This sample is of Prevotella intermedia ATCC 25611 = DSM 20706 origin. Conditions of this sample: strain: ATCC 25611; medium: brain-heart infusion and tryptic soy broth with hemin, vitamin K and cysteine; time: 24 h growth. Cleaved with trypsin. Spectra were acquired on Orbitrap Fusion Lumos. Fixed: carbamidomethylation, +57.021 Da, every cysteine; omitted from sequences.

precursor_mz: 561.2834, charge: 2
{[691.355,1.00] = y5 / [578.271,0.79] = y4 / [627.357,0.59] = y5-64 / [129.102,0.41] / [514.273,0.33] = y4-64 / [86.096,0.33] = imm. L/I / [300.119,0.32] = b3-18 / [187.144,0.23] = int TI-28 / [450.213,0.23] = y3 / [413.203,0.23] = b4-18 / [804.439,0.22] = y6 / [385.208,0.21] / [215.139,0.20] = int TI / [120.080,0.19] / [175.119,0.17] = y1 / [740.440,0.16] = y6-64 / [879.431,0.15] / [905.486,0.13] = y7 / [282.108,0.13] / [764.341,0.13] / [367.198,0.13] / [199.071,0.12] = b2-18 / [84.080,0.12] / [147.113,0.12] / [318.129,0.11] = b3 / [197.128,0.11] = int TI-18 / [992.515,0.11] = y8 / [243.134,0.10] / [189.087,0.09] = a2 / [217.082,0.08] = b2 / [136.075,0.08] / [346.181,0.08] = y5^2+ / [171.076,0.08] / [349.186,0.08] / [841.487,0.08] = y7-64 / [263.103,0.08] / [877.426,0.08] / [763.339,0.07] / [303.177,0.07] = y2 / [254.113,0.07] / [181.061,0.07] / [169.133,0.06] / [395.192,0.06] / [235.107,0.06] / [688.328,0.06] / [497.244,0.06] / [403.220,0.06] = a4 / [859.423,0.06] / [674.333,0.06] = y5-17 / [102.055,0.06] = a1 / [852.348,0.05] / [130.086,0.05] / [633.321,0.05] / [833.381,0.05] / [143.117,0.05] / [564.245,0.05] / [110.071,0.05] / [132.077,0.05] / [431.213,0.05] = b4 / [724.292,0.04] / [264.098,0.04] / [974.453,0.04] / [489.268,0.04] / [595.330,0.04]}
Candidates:
  ESTIIQM(ox)QR, probability 99%
PTMs: oxidation on M7 | Molecular formula: C45H80N14O17S | Theoretical neutral mass: 1120.5547 Da | Intensity explained: 65% | Backbone bonds with an ion: 8 of 8